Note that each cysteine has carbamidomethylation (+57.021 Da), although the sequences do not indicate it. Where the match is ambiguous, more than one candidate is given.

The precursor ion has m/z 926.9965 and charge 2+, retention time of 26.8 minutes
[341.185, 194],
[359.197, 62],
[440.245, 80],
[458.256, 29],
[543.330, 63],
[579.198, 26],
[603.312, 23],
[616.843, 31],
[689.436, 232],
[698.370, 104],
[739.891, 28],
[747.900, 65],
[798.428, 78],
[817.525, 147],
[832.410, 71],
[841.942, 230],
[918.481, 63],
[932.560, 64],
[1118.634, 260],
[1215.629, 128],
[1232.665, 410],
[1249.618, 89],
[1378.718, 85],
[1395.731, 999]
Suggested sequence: AVSTVYNGEDKPGFLKK [99%]
Modifications: none
Chemical formula: C84H133N21O26
Calculated mass: 1851.9731 Da
Precursor mass error: +2.9 ppm
Intensity explained: 94%
Cleavages seen: 9 of 16
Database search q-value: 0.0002
Order not fixed by the main ion series: A1-V2, G8-E9, P12-K17
Marked peaks:
  689.436 y6
  817.525 y7
  932.560 y8
  1118.634 y10
  1232.665 y11
  616.843 y11++
  1395.731 y12
  698.370 y12++
  747.900 y13++
  798.428 y14++
  841.942 y15++
  359.197 b4
  458.256 b5
  1215.629 y11-NH3
  1378.718 y12-NH3
  341.185 b4-H2O
  440.245 b5-H2O
  603.312 b6-H2O
  918.481 prec-NH3++
  543.330 internal PGFLK

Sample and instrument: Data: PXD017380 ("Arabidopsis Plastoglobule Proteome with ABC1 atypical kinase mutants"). Sample organism: Arabidopsis thaliana. Conditions of this sample: strain: Col-0; time: 2.5 weeks growth; medium: soil, 16 hour photoperiod. Digestion: trypsin. Spectra were acquired on Q Exactive.